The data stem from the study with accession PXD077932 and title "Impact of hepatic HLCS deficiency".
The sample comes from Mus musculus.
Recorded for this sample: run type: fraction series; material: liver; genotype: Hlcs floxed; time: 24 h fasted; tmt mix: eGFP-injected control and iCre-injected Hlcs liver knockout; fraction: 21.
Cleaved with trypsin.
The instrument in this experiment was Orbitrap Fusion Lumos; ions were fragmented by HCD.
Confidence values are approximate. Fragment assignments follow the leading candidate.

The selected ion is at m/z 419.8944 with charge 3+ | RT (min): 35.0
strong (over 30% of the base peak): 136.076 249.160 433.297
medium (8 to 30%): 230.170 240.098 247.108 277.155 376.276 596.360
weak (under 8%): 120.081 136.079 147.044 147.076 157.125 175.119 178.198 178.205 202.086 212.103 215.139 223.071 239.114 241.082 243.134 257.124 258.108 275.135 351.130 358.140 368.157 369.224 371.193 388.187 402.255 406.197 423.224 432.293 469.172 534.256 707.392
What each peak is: imm(Y) 136.08, y2 433.30, a2 249.16, y1 376.28, int(EQ-18) 240.10, b2 277.16, cleaved tag 230.17, y3 596.36, b3 406.20, int(EQ) 258.11, b3-18 388.19, int(LE) 243.13, int(QQ) 257.12, int(LE-28) 215.14, y4-17 707.39, int(LEQ) 371.19, b4 534.26
Suggested sequence: YLEQQYGK[TMT6plex] (confident)
Modifications: a TMT 6/10/11-plex tag on K8 | Calculated monoisotopic mass: 1256.6604 Da | Mass error: +0.8 ppm | Bonds covered: 6 of 7 | Neutral mass: 1256.661 Da | Stretches of unproven order: Y1-L2